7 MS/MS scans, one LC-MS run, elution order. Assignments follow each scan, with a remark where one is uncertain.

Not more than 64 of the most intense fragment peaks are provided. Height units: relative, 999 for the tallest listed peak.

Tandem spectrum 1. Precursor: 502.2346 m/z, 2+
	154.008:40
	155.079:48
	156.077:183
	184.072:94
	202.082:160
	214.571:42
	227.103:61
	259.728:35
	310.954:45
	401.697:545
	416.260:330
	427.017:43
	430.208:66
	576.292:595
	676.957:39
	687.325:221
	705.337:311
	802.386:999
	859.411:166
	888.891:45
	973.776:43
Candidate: GSGPTIEEVD, possible
Observed mass: 1002.455 Da
Assigned peaks:
	154.008:40 ?
	155.079:48 ?
	156.077:183 ?
	184.072:94 b3-H2O
	202.082:160 b3
	214.571:42 ?
	227.103:61 ?
	259.728:35 ?
	310.954:45 ?
	401.697:545 ?
	416.260:330 ?
	427.017:43 ?
	430.208:66 ?
	576.292:595 ?
	676.957:39 ?
	687.325:221 y6-H2O
	705.337:311 y6
	802.386:999 y7
	859.411:166 y8
	888.891:45 ?
	973.776:43 ?

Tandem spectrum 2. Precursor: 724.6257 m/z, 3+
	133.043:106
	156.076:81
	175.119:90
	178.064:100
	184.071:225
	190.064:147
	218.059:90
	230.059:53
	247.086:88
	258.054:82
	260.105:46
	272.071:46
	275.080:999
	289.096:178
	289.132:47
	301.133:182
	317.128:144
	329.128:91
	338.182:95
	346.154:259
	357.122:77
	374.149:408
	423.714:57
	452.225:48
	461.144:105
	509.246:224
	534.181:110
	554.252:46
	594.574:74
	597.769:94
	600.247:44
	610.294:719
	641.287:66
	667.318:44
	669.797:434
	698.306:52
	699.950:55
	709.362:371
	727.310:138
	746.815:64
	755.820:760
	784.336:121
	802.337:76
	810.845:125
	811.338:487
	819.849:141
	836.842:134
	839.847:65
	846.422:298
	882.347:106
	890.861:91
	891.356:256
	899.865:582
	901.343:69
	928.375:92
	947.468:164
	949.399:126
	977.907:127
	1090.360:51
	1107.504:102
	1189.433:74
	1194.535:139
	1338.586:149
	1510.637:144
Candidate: [Carbamidomethyl]-C[Carbamidomethyl]GVC[Carbamidomethyl]QGDGSSC[Carbamidomethyl]THVTGNYR, probable
Calculated mass: 2170.8579 Da
Bond coverage: 18 of 18
Observed mass: 2170.855 Da
Assigned peaks:
	133.043:106 immonium C(cam)
	156.076:81 ?
	175.119:90 y1
	178.064:100 ?
	184.071:225 ?
	190.064:147 a1
	218.059:90 b1
	230.059:53 ?
	247.086:88 a2
	258.054:82 ?
	260.105:46 int VC[Carbamidomethyl]
	272.071:46 ?
	275.080:999 b2
	289.096:178 int C[Carbamidomethyl]Q
	289.132:47 ?
	301.133:182 ?
	317.128:144 int GVC[Carbamidomethyl]
	329.128:91 ?
	338.182:95 y2
	346.154:259 a3
	357.122:77 ?
	374.149:408 b3
	423.714:57 y7 2+
	452.225:48 y3
	461.144:105 int C[Carbamidomethyl]QGD
	509.246:224 y4
	534.181:110 b4
	554.252:46 y9 2+
	594.574:74 ?
	597.769:94 y10 2+
	600.247:44 y16 3+
	610.294:719 y5
	641.287:66 y11 2+
	667.318:44 ?
	669.797:434 y12 2+
	698.306:52 ?
	699.950:55 ?
	709.362:371 y6
	727.310:138 y13 2+
	746.815:64 y14-H2O 2+
	755.820:760 y14 2+
	784.336:121 ?
	802.337:76 ?
	810.845:125 y15-H2O 2+
	811.338:487 y15-NH3 2+
	819.849:141 y15 2+
	836.842:134 ?
	839.847:65 ?
	846.422:298 y7
	882.347:106 ?
	890.861:91 y16-H2O 2+
	891.356:256 y16-NH3 2+
	899.865:582 y16 2+
	901.343:69 ?
	928.375:92 ?
	947.468:164 y8
	949.399:126 y17 2+
	977.907:127 y18 2+
	1090.360:51 ?
	1107.504:102 y9
	1189.433:74 ?
	1194.535:139 y10
	1338.586:149 y12
	1510.637:144 y14

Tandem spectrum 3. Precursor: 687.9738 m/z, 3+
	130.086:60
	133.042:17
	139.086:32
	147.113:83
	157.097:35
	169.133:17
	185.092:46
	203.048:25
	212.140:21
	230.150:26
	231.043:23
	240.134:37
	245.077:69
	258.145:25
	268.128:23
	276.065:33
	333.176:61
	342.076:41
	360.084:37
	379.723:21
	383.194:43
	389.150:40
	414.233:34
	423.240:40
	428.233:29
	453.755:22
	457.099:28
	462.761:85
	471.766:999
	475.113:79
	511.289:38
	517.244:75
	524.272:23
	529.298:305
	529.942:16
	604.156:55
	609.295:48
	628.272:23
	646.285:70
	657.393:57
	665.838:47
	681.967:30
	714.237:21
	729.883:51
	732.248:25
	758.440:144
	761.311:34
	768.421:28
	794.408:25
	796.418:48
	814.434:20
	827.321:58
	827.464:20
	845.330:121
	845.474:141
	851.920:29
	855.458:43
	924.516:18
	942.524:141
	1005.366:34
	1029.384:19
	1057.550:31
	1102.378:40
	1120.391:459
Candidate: C[Pyro-carbamidomethyl]SEDEKLC[Carbamidomethyl]DPSTKPVGEK, likely
Observed mass: 2060.900 Da
Assigned peaks:
	130.086:60 y1-NH3
	133.042:17 immonium C(cam)
	139.086:32 ?
	147.113:83 y1
	157.097:35 int VG
	169.133:17 ?
	185.092:46 int PS
	203.048:25 a2
	212.140:21 int TK-H2O
	230.150:26 int TK
	231.043:23 b2
	240.134:37 ?
	245.077:69 int ED
	258.145:25 y2-H2O
	268.128:23 ?
	276.065:33 int C[Carbamidomethyl]D
	333.176:61 y3
	342.076:41 b3-H2O
	360.084:37 b3
	379.723:21 y7 2+
	383.194:43 int PVGE
	389.150:40 int LC[Carbamidomethyl]D
	414.233:34 y4-H2O
	423.240:40 y8 2+
	428.233:29 ?
	453.755:22 ?
	457.099:28 b4-H2O
	462.761:85 y9-H2O 2+
	471.766:999 y9 2+
	475.113:79 b4
	511.289:38 y5-H2O
	517.244:75 int KLC[Carbamidomethyl]D
	524.272:23 ?
	529.298:305 y5
	529.942:16 ?
	604.156:55 b5
	609.295:48 y11 2+
	628.272:23 ?
	646.285:70 ?
	657.393:57 y6
	665.838:47 y12 2+
	681.967:30 prec-H2O 3+
	714.237:21 b6-H2O
	729.883:51 y13 2+
	732.248:25 b6
	758.440:144 y7
	761.311:34 ?
	768.421:28 ?
	794.408:25 y14 2+
	796.418:48 ?
	814.434:20 ?
	827.321:58 b7-H2O
	827.464:20 y8-H2O
	845.330:121 b7
	845.474:141 y8
	851.920:29 y15 2+
	855.458:43 ?
	924.516:18 y9-H2O
	942.524:141 y9
	1005.366:34 b8
	1029.384:19 ?
	1057.550:31 y10
	1102.378:40 b9-H2O
	1120.391:459 b9

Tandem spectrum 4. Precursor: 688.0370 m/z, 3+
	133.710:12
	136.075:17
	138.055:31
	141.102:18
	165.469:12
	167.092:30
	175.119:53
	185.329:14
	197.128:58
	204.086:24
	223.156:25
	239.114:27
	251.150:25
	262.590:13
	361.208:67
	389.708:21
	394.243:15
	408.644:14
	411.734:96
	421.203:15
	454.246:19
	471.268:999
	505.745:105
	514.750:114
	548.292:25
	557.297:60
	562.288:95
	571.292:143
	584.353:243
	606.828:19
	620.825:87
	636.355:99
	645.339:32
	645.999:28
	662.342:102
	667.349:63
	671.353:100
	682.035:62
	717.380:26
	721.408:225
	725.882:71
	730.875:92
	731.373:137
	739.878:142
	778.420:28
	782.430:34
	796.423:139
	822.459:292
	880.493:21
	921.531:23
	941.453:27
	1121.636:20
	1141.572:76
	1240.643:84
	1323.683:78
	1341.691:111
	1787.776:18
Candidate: [Carbamidomethyl]-KGNNHLGYSLVTHIPAGAR, unlikely; alternatively K[Carbamidomethyl]GNNHLGYSLVTHIPAGAR, unlikely; alternatively KGNNH[Carbamidomethyl]LGYSLVTHIPAGAR, unlikely
Observed mass: 2061.089 Da
Assigned peaks, assuming the first:
	133.710:12 ?
	136.075:17 immonium Y
	138.055:31 ?
	141.102:18 ?
	165.469:12 ?
	167.092:30 ?
	175.119:53 y1
	185.329:14 ?
	197.128:58 ?
	204.086:24 ?
	223.156:25 int HL-CO
	239.114:27 int TH
	251.150:25 int HL
	262.590:13 ?
	361.208:67 y7 2+
	389.708:21 b7 2+
	394.243:15 ?
	408.644:14 ?
	411.734:96 y8 2+
	421.203:15 ?
	454.246:19 y5-NH3
	471.268:999 y5
	505.745:105 b9-H2O 2+
	514.750:114 b9 2+
	548.292:25 ?
	557.297:60 ?
	562.288:95 b10-H2O 2+
	571.292:143 b10 2+
	584.353:243 y6
	606.828:19 ?
	620.825:87 b11 2+
	636.355:99 ?
	645.339:32 ?
	645.999:28 ?
	662.342:102 b12-H2O 2+
	667.349:63 ?
	671.353:100 b12 2+
	682.035:62 prec-H2O 3+
	717.380:26 ?
	721.408:225 y7
	725.882:71 ?
	730.875:92 b13-H2O 2+
	731.373:137 b13-NH3 2+
	739.878:142 b13 2+
	778.420:28 ?
	782.430:34 ?
	796.423:139 b14 2+
	822.459:292 y8
	880.493:21 ?
	921.531:23 y9
	941.453:27 b8
	1121.636:20 y11
	1141.572:76 b10
	1240.643:84 b11
	1323.683:78 b12-H2O
	1341.691:111 b12
	1787.776:18 ?

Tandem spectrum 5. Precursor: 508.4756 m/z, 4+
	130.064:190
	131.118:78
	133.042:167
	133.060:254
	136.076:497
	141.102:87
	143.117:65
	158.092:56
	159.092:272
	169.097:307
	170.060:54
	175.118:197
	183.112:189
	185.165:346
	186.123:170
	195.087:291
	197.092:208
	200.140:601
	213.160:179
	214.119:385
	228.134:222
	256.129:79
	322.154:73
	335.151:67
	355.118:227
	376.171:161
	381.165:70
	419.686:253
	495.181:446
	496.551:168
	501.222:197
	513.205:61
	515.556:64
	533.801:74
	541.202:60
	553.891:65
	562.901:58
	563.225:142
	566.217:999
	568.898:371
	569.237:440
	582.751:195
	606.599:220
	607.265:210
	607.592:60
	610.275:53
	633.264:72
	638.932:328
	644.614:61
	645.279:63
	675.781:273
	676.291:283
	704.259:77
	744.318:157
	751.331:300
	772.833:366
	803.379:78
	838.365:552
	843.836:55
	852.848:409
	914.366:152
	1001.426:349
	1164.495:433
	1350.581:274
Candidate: VNLC[Carbamidomethyl]GHWYYSK[Carbamidomethyl]AC[Carbamidomethyl]C[Carbamidomethyl]R, probable
Calculated mass: 2029.8709 Da
Bond coverage: 14 of 14
Observed mass: 2029.873 Da
Assigned peaks:
	130.064:190 ?
	131.118:78 ?
	133.042:167 immonium C(cam)
	133.060:254 ?
	136.076:497 immonium Y
	141.102:87 ?
	143.117:65 ?
	158.092:56 y1-NH3
	159.092:272 immonium W
	169.097:307 ?
	170.060:54 ?
	175.118:197 y1
	183.112:189 ?
	185.165:346 ?
	186.123:170 a2
	195.087:291 int GH
	197.092:208 b2-NH3
	200.140:601 int NL-CO
	213.160:179 ?
	214.119:385 b2
	228.134:222 int NL
	256.129:79 ?
	322.154:73 ?
	335.151:67 y2
	355.118:227 int C[Carbamidomethyl]GH
	376.171:161 y5 2+
	381.165:70 int GHW
	419.686:253 y6 2+
	495.181:446 y3
	496.551:168 y10 3+
	501.222:197 y7 2+
	513.205:61 ?
	515.556:64 y11 3+
	533.801:74 ?
	541.202:60 ?
	553.891:65 ?
	562.901:58 ?
	563.225:142 ?
	566.217:999 y4
	568.898:371 y12 3+
	569.237:440 y12 3+ isotope
	582.751:195 y8 2+
	606.599:220 y13 3+
	607.265:210 ?
	607.592:60 ?
	610.275:53 ?
	633.264:72 ?
	638.932:328 ?
	644.614:61 y14 3+
	645.279:63 ?
	675.781:273 y9 2+
	676.291:283 ?
	704.259:77 ?
	744.318:157 y10 2+
	751.331:300 y5
	772.833:366 y11 2+
	803.379:78 ?
	838.365:552 y6
	843.836:55 y12-H2O 2+
	852.848:409 y12 2+
	914.366:152 ?
	1001.426:349 y7
	1164.495:433 y8
	1350.581:274 y9

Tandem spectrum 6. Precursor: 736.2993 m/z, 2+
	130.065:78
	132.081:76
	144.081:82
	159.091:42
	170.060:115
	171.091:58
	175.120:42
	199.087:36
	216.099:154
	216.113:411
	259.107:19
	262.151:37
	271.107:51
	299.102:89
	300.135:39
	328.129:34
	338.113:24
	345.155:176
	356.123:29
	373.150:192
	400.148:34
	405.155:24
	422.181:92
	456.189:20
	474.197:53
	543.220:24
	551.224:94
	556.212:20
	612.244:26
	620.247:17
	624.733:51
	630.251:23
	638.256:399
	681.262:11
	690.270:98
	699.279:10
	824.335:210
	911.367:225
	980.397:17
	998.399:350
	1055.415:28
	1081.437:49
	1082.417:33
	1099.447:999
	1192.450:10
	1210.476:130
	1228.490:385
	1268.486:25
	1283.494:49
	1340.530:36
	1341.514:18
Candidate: [Carbamidomethyl]-WETSSWSEC[Carbamidomethyl]SR, likely
Observed mass: 1470.584 Da
Assigned peaks:
	130.065:78 ?
	132.081:76 ?
	144.081:82 ?
	159.091:42 immonium W
	170.060:115 ?
	171.091:58 ?
	175.120:42 y1
	199.087:36 ?
	216.099:154 ?
	216.113:411 a1
	259.107:19 ?
	262.151:37 y2
	271.107:51 ?
	299.102:89 ?
	300.135:39 ?
	328.129:34 ?
	338.113:24 ?
	345.155:176 a2
	356.123:29 ?
	373.150:192 b2
	400.148:34 ?
	405.155:24 y3-NH3
	422.181:92 y3
	456.189:20 y7 2+
	474.197:53 b3
	543.220:24 b4-H2O
	551.224:94 y4
	556.212:20 ?
	612.244:26 ?
	620.247:17 y5-H2O
	624.733:51 ?
	630.251:23 b5-H2O
	638.256:399 y5
	681.262:11 ?
	690.270:98 ?
	699.279:10 ?
	824.335:210 y6
	911.367:225 y7
	980.397:17 y8-H2O
	998.399:350 y8
	1055.415:28 ?
	1081.437:49 y9-H2O
	1082.417:33 y9-NH3
	1099.447:999 y9
	1192.450:10 ?
	1210.476:130 y10-H2O
	1228.490:385 y10
	1268.486:25 ?
	1283.494:49 ?
	1340.530:36 ?
	1341.514:18 ?

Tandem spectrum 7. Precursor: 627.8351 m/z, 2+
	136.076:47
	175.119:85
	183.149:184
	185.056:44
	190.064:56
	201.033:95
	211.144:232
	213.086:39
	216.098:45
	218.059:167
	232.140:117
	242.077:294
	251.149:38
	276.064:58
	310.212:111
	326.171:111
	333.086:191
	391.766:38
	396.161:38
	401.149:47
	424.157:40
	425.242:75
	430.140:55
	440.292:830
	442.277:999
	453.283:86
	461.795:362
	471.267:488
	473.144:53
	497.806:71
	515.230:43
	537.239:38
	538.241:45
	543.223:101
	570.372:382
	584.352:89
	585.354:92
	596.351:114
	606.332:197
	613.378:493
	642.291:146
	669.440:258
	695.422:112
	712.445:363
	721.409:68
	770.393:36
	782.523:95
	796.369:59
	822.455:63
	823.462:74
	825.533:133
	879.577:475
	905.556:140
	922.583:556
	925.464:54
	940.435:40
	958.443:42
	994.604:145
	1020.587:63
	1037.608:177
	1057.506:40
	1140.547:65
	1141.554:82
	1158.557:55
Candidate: GC[Carbamidomethyl]DPLVK[Carbamidomethyl]PVGR, likely
Observed mass: 1253.656 Da
Assigned peaks:
	136.076:47 ?
	175.119:85 y1
	183.149:184 ?
	185.056:44 ?
	190.064:56 a2
	201.033:95 ?
	211.144:232 ?
	213.086:39 ?
	216.098:45 ?
	218.059:167 b2
	232.140:117 y2
	242.077:294 ?
	251.149:38 ?
	276.064:58 ?
	310.212:111 int PLV
	326.171:111 int DPL
	333.086:191 b3
	391.766:38 ?
	396.161:38 ?
	401.149:47 ?
	424.157:40 ?
	425.242:75 int DPLV
	430.140:55 b4
	440.292:830 ?
	442.277:999 ?
	453.283:86 y8-NH3 2+
	461.795:362 y8 2+
	471.267:488 ?
	473.144:53 ?
	497.806:71 ?
	515.230:43 a5
	537.239:38 ?
	538.241:45 ?
	543.223:101 b5
	570.372:382 ?
	584.352:89 ?
	585.354:92 ?
	596.351:114 y5-NH3
	606.332:197 ?
	613.378:493 y5
	642.291:146 b6
	669.440:258 ?
	695.422:112 y6-NH3
	712.445:363 y6
	721.409:68 ?
	770.393:36 ?
	782.523:95 ?
	796.369:59 ?
	822.455:63 ?
	823.462:74 ?
	825.533:133 y7
	879.577:475 ?
	905.556:140 y8-NH3
	922.583:556 y8
	925.464:54 ?
	940.435:40 ?
	958.443:42 ?
	994.604:145 ?
	1020.587:63 y9-NH3
	1037.608:177 y9
	1057.506:40 ?
	1140.547:65 ?
	1141.554:82 ?
	1158.557:55 ?

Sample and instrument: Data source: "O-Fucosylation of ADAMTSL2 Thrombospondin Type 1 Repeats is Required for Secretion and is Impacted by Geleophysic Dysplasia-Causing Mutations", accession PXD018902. Species sampled: Mus musculus. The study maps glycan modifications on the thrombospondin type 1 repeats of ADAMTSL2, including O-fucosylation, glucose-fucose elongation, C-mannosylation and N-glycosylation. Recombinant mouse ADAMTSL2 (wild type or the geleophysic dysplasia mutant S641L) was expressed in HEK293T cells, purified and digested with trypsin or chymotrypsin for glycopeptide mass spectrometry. Ni-NTA-purified ADAMTSL2-Myc-6xHis denatured in urea, reduced with TCEP, alkylated with iodoacetamide, digested with trypsin or chymotrypsin, ZipTip desalted; nano-LC C18 30 min gradient, Q Exactive positive mode, top-10 HCD data-dependent MS/MS. Recorded for this sample: strain: HEK293T (expression host); material: purified recombinant ADAMTSL2-Myc-6xHis protein. Proteins were subjected to digestion with trypsin. Mass spectrometer Q Exactive, fragmentation HCD.